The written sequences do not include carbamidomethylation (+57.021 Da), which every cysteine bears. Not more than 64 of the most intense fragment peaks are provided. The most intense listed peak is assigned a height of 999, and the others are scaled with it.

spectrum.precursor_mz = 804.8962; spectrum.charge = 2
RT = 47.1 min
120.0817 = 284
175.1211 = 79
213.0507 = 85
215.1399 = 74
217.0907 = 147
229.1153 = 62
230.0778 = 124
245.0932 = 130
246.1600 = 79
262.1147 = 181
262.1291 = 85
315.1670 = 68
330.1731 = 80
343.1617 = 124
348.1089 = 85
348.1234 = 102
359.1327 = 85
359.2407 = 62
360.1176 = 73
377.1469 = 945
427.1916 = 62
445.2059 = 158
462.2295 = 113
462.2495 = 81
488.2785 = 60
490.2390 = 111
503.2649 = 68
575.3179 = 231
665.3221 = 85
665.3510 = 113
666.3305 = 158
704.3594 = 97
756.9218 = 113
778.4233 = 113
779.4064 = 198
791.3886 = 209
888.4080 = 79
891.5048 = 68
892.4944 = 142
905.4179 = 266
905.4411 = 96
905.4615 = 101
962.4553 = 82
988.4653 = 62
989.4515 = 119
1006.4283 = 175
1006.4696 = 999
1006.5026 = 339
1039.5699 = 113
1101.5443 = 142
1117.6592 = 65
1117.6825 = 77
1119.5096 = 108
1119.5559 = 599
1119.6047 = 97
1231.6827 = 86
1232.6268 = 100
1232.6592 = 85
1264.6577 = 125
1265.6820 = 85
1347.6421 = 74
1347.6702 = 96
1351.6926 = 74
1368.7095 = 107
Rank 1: FNDLITNSESEIAR
How sure: very high
PTMs: none
Chemical formula: C68H109N19O26
Theoretical neutral mass: 1607.7791 Da
Error: -0.8 ppm
Bond coverage: 12 of 13
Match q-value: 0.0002
Protein match: Coiled-coil domain-containing protein 40 (Ccdc40, Q8BI79)
Protein positions: 755-768
Protein's organism: Mus musculus
Order taken from the database: F1-N2
Ions assigned:
120.0817 = 284 = immonium F
175.1211 = 79 = y1
213.0507 = 85 = unassigned
215.1399 = 74 = internal IT
217.0907 = 147 = unassigned
229.1153 = 62 = unassigned
230.0778 = 124 = internal ND
245.0932 = 130 = b2-NH3
246.1600 = 79 = y2
262.1147 = 181 = b2
262.1291 = 85 = unassigned
315.1670 = 68 = unassigned
330.1731 = 80 = unassigned
343.1617 = 124 = internal NDL
348.1089 = 85 = unassigned
348.1234 = 102 = unassigned
359.1327 = 85 = b3-H2O
359.2407 = 62 = y3
360.1176 = 73 = b3-NH3
377.1469 = 945 = b3
427.1916 = 62 = unassigned
445.2059 = 158 = unassigned
462.2295 = 113 = unassigned
462.2495 = 81 = unassigned
488.2785 = 60 = y4
490.2390 = 111 = b4
503.2649 = 68 = unassigned
575.3179 = 231 = y5
665.3221 = 85 = unassigned
665.3510 = 113 = unassigned
666.3305 = 158 = unassigned
704.3594 = 97 = b6
756.9218 = 113 = unassigned
778.4233 = 113 = unassigned
779.4064 = 198 = unassigned
791.3886 = 209 = y7
888.4080 = 79 = b8-NH3
891.5048 = 68 = unassigned
892.4944 = 142 = unassigned
905.4179 = 266 = unassigned
905.4411 = 96 = b8
905.4615 = 101 = unassigned
962.4553 = 82 = unassigned
988.4653 = 62 = y9-H2O
989.4515 = 119 = y9-NH3
1006.4283 = 175 = unassigned
1006.4696 = 999 = y9
1006.5026 = 339 = unassigned
1039.5699 = 113 = unassigned
1101.5443 = 142 = y10-H2O
1117.6592 = 65 = unassigned
1117.6825 = 77 = unassigned
1119.5096 = 108 = unassigned
1119.5559 = 599 = y10
1119.6047 = 97 = unassigned
1231.6827 = 86 = unassigned
1232.6268 = 100 = unassigned
1232.6592 = 85 = y11
1264.6577 = 125 = unassigned
1265.6820 = 85 = unassigned
1347.6421 = 74 = unassigned
1347.6702 = 96 = y12
1351.6926 = 74 = unassigned
1368.7095 = 107 = unassigned

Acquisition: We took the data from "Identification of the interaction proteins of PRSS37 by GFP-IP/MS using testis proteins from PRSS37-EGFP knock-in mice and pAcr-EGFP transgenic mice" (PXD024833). Origin (species): Mus musculus. Conditions of this sample: material: testis; genotype: pAcr-EGFP transgenic; extract: anti-GFP immunoprecipitation. The proteins had been digested by trypsin. Tandem mass spectra were obtained on TripleTOF 5600.